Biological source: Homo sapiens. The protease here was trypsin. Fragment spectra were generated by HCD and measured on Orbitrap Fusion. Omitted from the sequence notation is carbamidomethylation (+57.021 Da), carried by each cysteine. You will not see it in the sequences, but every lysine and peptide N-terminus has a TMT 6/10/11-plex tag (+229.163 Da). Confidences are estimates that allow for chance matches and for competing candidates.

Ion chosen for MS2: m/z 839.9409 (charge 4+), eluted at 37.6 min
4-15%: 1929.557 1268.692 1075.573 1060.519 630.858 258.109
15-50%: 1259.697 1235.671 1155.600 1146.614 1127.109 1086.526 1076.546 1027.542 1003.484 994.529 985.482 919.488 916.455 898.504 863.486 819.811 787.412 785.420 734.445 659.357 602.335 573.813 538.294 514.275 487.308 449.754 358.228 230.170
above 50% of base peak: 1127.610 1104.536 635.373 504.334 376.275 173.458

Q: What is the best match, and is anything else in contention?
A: SVADGQESTPPTPAPTSGIVGALMEVMQK
Match confidence: confident
Alternatives: n/a

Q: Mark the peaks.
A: 1104.54 [b9] | 1127.61 [y20^2 M+1] | 376.28 [y1] | 635.37 [y3] | 504.33 [y2] | 602.34 [b4] | 1127.11 [y20^2] | 1086.53 [b9-18] | 916.46 [b7] | 863.49 [y5] | 994.53 [y6] | 787.41 [b6] | 734.45 [y4] | 487.31 [b3] | 1003.48 [b8] | 1076.55 [a9] | 230.17 [tag ion] | 985.48 [b8-18] | 1235.67 [y9] | 659.36 [b5] | 258.11 [int. QE]

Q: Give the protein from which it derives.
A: Actin nucleation-promoting factor WASL (WASL, O00401), residues 449 to 477.

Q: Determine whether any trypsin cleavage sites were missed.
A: It has none.

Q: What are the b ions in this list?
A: b3, b4, b5, b6, b7, b8 and b9.

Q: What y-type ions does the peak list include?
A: y1, y2, y3, y4, y5, y6, y9 and y20.